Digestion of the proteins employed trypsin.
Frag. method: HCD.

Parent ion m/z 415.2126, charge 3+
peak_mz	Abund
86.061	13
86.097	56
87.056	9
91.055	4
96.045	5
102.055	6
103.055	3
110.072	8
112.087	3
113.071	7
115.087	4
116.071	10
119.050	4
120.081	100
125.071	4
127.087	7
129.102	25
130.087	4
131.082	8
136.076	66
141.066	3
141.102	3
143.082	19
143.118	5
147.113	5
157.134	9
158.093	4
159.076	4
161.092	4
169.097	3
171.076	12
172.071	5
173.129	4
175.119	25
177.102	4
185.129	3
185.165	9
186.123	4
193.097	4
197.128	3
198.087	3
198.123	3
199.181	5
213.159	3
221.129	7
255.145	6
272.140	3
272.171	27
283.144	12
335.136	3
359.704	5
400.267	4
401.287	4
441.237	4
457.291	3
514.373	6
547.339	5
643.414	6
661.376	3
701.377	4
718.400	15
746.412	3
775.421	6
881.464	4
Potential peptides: unassigned